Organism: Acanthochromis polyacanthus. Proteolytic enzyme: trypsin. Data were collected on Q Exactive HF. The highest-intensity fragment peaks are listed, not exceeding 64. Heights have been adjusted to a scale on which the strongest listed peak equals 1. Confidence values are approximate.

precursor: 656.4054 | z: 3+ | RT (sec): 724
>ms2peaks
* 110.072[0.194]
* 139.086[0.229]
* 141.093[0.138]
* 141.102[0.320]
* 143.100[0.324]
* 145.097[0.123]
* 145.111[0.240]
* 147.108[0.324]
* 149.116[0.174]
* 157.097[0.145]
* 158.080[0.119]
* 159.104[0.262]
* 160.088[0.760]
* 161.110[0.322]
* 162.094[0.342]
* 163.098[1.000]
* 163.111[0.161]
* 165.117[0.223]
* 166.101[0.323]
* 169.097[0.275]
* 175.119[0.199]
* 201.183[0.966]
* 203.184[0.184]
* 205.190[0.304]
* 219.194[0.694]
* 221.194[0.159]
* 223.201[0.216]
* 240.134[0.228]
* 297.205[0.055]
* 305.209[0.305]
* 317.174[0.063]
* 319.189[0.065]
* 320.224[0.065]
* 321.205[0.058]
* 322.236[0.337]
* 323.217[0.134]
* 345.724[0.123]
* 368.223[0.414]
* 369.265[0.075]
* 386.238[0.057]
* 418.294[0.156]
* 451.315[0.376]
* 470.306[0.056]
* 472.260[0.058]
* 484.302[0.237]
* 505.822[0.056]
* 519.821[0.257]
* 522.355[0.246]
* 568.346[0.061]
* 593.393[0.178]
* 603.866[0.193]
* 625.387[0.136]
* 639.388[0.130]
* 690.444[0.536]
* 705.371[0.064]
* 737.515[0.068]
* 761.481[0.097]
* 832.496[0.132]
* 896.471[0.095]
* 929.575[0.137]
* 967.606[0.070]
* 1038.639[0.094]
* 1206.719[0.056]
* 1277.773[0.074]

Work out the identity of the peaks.
y1 451.315
y2 522.355
y3 593.393
y3^2 297.205
y4 690.444
y4^2 345.724
y5 761.481
y7 929.575
b1 737.515
b1^2 369.265
b3 967.606
b3^2 484.302
b4 1038.639
b4^2 519.821
b5^2 568.346
b6 1206.719
b6^2 603.866
b7 1277.773
b7^2 639.388
internal APA 240.134

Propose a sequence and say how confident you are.
[iTRAQ8plex]-K[iTRAQ8plex]TEAPAAPAAK[iTRAQ8plex]
Estimated confidence: 99%
Competing matches: -

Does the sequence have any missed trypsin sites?
1 found, after K1.

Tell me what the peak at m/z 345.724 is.
At m/z 345.724 the ion is y4^2, which denotes the last 4 residues (PAAK), charge 2+.